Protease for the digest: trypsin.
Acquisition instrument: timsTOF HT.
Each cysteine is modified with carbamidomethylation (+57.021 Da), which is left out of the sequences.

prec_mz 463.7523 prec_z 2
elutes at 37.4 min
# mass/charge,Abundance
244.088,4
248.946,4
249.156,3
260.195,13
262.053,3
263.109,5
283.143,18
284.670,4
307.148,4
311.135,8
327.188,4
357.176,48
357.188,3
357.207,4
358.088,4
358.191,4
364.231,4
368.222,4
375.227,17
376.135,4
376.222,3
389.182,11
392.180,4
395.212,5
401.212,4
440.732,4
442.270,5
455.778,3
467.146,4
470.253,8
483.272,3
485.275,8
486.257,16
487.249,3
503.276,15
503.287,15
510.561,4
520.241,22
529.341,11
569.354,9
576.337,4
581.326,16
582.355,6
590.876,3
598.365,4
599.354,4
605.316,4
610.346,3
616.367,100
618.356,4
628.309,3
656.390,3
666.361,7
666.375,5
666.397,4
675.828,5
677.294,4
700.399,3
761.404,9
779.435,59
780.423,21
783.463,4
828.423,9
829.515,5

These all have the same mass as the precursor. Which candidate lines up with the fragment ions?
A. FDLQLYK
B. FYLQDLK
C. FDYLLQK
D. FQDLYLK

The answer is B. b and y ions matched in the spectrum: 1 for A, 6 for B, 1 for C and 2 for D.

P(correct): 0.98
Interpreted peaks:
616.367 y5
779.435 y6
357.176 internal LQD
520.241 internal YLQD
283.143 a2
375.227 y3
486.257 y4-NH3
503.287 y4
260.195 y2
311.135 b2
485.275 y4-H2O
357.207 y3-H2O
358.191 y3-NH3
598.365 y5-H2O